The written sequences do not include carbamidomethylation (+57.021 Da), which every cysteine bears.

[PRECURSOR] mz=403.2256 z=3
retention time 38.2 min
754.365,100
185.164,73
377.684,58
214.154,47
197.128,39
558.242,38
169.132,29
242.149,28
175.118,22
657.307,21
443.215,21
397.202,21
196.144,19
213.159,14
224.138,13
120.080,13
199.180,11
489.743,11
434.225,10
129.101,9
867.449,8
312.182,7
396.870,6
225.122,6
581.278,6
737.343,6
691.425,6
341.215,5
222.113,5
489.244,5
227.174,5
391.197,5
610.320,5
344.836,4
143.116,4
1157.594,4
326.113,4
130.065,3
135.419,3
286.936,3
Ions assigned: 175.118: y1 +R; 312.182: y2 +H; 443.215: y3 +M; 222.113: y3(2+); 558.242: y4 +D; 657.307: y5 +V; 754.365: y6 +P; 377.684: y6(2+); 867.449: y7 +L; 434.225: y7(2+); 213.159: b2 +VI; 341.215: b3 +Q; 737.343: y6-NH3; 489.244: y8-H2O(2+); 489.743: y8-NH3(2+); 185.164: a2; 169.132: int(PV-CO); 197.128: int(PV); 214.154: int(IQ-CO); 242.149: int(IQ)
Top candidate: VIQLPVDMHR - very strong
Elemental formula: C53H90N16O14S
Monoisotopic mass: 1206.6543 Da
Precursor error: +0.5 ppm
Bonds covered: 8 of 9
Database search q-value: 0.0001
Protein's organism: Caenorhabditis elegans
Observed mass: 1206.655 Da
Residues whose order the peaks leave open: V1-I2

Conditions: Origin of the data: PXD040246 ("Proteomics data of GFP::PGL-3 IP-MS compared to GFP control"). In terms of species, the sample is from Caenorhabditis elegans. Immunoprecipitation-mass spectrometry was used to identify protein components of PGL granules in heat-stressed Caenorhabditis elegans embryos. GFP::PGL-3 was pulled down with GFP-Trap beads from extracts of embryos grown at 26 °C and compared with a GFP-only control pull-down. Experimental condition: material: embryos; treatment: heat stress (26 °C); extract: GFP-Trap immunoprecipitation. The digestion used trypsin. Note that the data were acquired on Orbitrap Exploris 480 with HCD fragmentation.